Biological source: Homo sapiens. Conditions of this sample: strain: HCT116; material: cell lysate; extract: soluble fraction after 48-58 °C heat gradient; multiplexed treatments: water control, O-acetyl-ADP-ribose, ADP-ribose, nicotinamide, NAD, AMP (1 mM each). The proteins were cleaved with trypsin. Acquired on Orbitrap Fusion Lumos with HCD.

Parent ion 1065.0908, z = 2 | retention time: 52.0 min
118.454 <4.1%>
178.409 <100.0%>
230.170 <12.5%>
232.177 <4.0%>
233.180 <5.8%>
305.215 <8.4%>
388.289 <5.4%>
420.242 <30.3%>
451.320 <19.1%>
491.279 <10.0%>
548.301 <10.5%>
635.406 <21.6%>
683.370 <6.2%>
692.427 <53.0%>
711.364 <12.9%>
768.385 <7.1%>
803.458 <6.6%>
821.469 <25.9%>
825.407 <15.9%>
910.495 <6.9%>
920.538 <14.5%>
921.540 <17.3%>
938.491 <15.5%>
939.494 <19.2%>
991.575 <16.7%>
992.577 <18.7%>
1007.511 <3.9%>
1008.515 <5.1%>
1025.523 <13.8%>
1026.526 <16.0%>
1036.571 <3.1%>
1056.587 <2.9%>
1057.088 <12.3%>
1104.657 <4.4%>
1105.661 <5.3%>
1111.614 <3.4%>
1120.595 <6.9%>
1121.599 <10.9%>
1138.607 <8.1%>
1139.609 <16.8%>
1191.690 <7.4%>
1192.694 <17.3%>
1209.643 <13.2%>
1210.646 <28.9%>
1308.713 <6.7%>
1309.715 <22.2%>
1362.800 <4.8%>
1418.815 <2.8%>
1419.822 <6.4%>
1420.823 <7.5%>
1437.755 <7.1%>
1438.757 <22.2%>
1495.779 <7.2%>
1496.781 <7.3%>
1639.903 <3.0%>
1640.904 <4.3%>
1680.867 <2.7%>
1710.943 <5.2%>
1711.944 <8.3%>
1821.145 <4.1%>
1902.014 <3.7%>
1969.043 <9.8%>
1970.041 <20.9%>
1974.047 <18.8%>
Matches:
* (+304.21)-DAGYGGISLAVEGPSK(+304.21): 99%
Formula: C82[13C]14H155N19[15N]4O30
Calculated mass: 2128.1661 Da
Protein match: Filamin-B (FLNB, O75369)
Observed mass: 2128.167 Da
Order not fixed by the main ion series: P14-S15
What each peak is:
* 451.320 = y1
* 635.406 = y3
* 692.427 = y4
* 821.469 = y5
* 920.538 = y6
* 991.575 = y7
* 1104.657 = y8
* 1191.690 = y9
* 1418.815 = y12
* 420.242 = b1
* 491.279 = b2
* 548.301 = b3
* 711.364 = b4
* 768.385 = b5
* 825.407 = b6
* 938.491 = b7
* 1025.523 = b8
* 1138.607 = b9
* 1209.643 = b10
* 1308.713 = b11
* 1437.755 = b12
* 803.458 = y5-H2O
* 1007.511 = b8-H2O
* 1120.595 = b9-H2O
* 683.370 = a4
* 910.495 = a7
* 1056.587 = precursor-NH3++
* 305.215 = whole tag
* 992.577 = y7 M+1
* 1026.526 = b8 M+1
* 1105.661 = y8 M+1